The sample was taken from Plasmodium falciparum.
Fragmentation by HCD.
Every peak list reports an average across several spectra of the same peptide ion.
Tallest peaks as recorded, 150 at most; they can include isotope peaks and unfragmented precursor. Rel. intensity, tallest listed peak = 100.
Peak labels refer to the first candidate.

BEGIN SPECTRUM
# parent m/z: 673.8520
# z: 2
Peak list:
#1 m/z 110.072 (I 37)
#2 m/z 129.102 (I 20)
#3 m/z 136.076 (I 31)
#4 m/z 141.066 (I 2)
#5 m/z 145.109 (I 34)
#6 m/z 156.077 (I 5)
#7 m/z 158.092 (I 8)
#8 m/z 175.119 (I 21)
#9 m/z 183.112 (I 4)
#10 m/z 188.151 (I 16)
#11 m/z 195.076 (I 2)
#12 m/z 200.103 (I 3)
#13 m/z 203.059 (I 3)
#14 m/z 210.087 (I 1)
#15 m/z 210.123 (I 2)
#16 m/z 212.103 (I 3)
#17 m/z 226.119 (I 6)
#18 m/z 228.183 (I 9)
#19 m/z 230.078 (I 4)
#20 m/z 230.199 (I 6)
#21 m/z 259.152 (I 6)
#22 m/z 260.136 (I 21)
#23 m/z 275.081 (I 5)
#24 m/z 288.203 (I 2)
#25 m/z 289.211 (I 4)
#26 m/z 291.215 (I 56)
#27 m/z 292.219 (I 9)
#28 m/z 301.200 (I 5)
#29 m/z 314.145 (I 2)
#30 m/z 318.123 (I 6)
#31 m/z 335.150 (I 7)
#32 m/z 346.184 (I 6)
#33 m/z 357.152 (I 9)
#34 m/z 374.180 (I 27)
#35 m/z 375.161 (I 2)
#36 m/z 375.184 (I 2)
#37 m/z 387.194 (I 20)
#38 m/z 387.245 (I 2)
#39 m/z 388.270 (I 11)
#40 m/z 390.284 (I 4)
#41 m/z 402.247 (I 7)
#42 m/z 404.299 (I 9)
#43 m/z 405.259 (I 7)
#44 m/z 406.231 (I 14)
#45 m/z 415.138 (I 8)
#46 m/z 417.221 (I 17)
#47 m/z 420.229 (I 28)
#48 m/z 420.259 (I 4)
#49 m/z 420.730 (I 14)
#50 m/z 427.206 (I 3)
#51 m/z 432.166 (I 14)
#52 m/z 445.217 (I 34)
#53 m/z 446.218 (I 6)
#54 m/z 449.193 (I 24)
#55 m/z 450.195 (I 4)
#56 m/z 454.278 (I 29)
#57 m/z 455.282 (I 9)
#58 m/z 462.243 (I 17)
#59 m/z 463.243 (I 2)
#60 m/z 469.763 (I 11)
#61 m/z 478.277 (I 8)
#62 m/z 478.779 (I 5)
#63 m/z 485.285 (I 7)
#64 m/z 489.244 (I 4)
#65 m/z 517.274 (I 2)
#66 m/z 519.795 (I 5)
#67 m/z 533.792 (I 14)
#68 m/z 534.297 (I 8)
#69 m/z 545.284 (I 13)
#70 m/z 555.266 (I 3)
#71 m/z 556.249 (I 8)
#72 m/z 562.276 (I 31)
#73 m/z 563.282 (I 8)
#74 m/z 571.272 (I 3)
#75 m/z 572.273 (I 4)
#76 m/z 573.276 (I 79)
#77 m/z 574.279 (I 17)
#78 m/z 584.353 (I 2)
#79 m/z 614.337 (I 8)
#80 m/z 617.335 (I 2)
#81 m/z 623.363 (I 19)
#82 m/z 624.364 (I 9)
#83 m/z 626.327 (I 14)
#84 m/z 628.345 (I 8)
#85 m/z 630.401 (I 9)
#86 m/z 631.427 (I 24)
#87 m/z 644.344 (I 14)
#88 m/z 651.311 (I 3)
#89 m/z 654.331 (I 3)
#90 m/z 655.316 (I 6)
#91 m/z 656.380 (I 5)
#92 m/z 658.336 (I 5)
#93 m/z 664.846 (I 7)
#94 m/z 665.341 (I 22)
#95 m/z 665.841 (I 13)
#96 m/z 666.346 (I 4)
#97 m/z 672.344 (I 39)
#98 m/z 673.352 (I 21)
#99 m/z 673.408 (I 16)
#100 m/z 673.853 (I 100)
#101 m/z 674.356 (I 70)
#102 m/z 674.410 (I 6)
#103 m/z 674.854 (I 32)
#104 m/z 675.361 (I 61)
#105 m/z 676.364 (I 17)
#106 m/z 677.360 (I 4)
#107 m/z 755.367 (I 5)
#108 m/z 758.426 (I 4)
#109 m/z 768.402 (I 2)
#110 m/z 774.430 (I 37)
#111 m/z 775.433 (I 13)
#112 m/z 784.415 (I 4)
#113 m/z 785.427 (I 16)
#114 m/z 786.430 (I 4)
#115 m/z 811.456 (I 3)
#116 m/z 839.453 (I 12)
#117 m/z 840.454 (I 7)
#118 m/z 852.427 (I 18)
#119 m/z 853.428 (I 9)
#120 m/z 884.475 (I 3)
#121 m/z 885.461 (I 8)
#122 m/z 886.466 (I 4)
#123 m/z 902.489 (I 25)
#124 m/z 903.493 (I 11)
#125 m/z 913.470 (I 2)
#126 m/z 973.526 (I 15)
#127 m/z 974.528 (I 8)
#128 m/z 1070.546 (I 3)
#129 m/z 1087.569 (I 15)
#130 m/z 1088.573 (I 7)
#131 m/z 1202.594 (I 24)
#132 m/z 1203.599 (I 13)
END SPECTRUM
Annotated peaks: tag ion 145.109; y1-NH3 158.092; y1 175.119; internal-AQ 200.103; b1 260.136; internal-NC[Carbamidomethyl] 275.081; internal-NAQ 314.145; y2-NH3 318.123; y2 335.150; a2 346.184; b2-NH3 357.152; b2 374.180; b2 isotope 375.184; a3 417.221; b3-H2O 427.206; y3-NH3 432.166; b3 445.217; b3 isotope 446.218; y3 449.193; y3 isotope 450.195; a4 545.284; b4-H2O 555.266; b4-NH3 556.249; y4 562.276; y4 isotope 563.282; b4 573.276; b4 isotope 574.279; b5-H2O 654.331; b5-NH3 655.316; y5-NH3 658.336; p-H2O^2 664.846; p-NH3^2 665.341; p-NH3^2 isotope 665.841; p-NH3^2 2nd isotope 666.346; p^2 673.853; p^2 isotope 674.356; p^2 2nd isotope 674.854; b6-NH3 768.402; y6 774.430; y6 isotope 775.433; b6 785.427; b6 isotope 786.430; y7-NH3 885.461; y7-NH3 isotope 886.466; y7 902.489; y7 isotope 903.493; y8 973.526; y8 isotope 974.528; y9-NH3 1070.546; y9 1087.569; y9 isotope 1088.573
Ranked matches:
  [iTRAQ4plex]-DNAQVLINC[Carbamidomethyl]R, probability 99%
Modified residues: an iTRAQ 4-plex tag on the N-terminus and carbamidomethylation on C9
Elemental formula: C52[13C]3H95N18[15N]O18S
Calculated monoisotopic mass: 1345.6894 Da
Matched intensity: 49%
Bond coverage: 8 of 9
Order taken from the database: V5-L6